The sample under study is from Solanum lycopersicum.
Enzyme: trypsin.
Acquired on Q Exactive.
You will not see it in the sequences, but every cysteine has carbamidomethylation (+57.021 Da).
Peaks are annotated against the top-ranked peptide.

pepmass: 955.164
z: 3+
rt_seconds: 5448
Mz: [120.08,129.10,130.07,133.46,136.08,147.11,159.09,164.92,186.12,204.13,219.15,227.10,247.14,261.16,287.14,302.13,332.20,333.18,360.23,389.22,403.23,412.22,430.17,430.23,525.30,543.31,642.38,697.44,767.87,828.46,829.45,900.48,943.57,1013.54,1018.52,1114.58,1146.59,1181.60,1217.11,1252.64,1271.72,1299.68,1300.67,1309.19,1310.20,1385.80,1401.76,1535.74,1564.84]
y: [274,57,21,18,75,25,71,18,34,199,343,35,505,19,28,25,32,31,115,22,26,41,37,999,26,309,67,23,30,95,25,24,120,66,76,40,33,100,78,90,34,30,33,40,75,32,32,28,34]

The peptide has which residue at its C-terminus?
Residue: lysine (K).

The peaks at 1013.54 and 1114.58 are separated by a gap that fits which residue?
The gap is 101.04, which matches threonine (T), residue mass 101.05.

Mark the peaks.
y1 +K	147.11
y2 +G	204.13
y3 +E	333.18
y4 +P	430.23
y5 +L	543.31
y6 +V	642.38
y7 +W	828.46
y9 +NA	1013.54
y10 +T	1114.58
y12 +GQ	1299.68
y21^2	1181.60
y22^2 +A	1217.11
y23^2 +A	1252.64
y24^2 +L	1309.19
b2 +VF	247.14
b3 +L	360.23
b9	943.57
b13	1401.76
b14 +Y	1564.84
b19^2	1018.52
y1-H2O	129.10
y2-H2O	186.12
y4-H2O	412.22
y5-H2O	525.30
y24-NH3^2	1300.67
a2	219.15
int(PE)	227.10
int(FL)	261.16
int(GQT)	287.14
int(FLA)	332.20
int(FLAA)	403.23
imm. F	120.08
imm. Y	136.08
imm. W	159.09

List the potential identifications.
1) VFLAAATLRPETMYGQTNAWVLPEGK | 99%

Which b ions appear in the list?
b2, b3, b9, b13, b14 and b19.

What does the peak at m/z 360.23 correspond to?
The peak at m/z 360.23 is b3: the first 3 residues (VFL), charge 1+.